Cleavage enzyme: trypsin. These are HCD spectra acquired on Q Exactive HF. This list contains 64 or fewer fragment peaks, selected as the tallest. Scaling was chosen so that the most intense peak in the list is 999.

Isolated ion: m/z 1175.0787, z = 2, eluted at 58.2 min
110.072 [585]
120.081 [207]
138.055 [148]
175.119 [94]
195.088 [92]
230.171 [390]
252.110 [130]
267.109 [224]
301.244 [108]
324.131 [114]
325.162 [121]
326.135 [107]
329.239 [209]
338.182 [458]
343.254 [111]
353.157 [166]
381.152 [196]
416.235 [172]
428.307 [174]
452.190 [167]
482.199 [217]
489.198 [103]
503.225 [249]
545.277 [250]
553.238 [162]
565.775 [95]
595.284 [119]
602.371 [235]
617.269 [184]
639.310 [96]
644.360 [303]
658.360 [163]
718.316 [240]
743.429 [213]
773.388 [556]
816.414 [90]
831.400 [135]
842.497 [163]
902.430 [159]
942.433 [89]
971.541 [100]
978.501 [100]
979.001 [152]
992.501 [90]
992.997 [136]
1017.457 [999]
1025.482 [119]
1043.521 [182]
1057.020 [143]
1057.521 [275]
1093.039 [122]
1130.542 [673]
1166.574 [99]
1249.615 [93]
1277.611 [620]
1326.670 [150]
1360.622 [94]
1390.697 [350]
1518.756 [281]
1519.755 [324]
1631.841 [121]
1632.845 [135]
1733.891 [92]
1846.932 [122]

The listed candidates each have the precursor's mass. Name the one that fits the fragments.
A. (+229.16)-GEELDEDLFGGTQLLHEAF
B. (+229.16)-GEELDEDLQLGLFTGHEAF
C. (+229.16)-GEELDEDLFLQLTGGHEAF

C, which is (+229.16)-GEELDEDLFLQLTGGHEAF.

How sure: confident, 99%
Annotated peaks: 1017.457 -> b7; 1130.542 -> b8; 1277.611 -> b9; 110.072 -> Imm-H; 773.388 -> b5; 230.171 -> whole tag; 1390.697 -> b10; 1519.755 -> b11 M+1; 1518.756 -> b11; 1057.521 -> b17++ M+1; 545.277 -> b3; 503.225 -> y4; 718.316 -> y7; 267.109 -> int(HE); 120.081 -> Imm-F; 381.152 -> int(GGHE); 617.269 -> y6; 416.235 -> b2; 353.157 -> int(TGGH); 658.360 -> b4; 902.430 -> b6; 1057.020 -> b17++; 992.997 -> b16++ M+1; 1632.845 -> b12 M+1; 831.400 -> y8; 252.110 -> int(GGH); 1846.932 -> b15; 1631.841 -> b12; 324.131 -> int(GHE); 1166.574 -> precursor-NH3++; 1249.615 -> a9; 195.088 -> int(GH); 992.501 -> b16++; 942.433 -> y9-NH3